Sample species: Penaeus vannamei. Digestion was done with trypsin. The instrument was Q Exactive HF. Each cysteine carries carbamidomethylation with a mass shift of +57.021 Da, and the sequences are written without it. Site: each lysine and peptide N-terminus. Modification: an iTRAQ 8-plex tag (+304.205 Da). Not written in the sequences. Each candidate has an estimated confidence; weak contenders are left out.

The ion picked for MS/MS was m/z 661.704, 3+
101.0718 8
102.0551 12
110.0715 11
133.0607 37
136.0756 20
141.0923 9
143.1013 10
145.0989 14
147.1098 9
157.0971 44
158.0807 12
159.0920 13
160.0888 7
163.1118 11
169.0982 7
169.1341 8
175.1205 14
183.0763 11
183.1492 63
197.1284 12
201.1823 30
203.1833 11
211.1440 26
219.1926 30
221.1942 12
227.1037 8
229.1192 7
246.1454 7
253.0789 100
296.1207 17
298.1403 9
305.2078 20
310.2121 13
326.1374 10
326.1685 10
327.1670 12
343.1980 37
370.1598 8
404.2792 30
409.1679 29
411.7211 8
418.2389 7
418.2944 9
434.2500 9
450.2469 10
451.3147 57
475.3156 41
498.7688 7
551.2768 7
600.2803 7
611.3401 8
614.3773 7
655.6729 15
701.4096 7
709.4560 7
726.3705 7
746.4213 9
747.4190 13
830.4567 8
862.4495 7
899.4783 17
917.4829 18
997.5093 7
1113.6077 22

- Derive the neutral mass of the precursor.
  The value is 1982.090 Da, the product of (m/z − 1.00728) and 3.

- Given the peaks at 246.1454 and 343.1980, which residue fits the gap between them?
  Delta = 97.0526; match: proline (P) (residue mass 97.0528).

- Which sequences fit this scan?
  {"VAPEESPVLLTEAPLN": 0.99}

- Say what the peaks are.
  immonium E = 102.0551; y1 = 133.0607; y2-NH3 = 229.1192; y2 = 246.1454; internal APE = 298.1403; internal PVL = 310.2121; y3-NH3 = 326.1685; y3 = 343.1980; b1 = 404.2792; b2 = 475.3156; b4 = 701.4096; b5 = 830.4567; b6-H2O = 899.4783; b6 = 917.4829; b8 = 1113.6077

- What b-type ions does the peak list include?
  b1, b2, b4, b5, b6 and b8.

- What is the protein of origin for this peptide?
  Cardiac muscle actin (C7M84_001131, A0A3R7N8I3), residues 452 to 467 (not unique: other genes encoding it, 31).

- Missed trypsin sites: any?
  Zero missed sites.

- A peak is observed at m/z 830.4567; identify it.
  Identity of m/z 830.4567: b5 - the first 5 residues (VAPEE), charge 1+.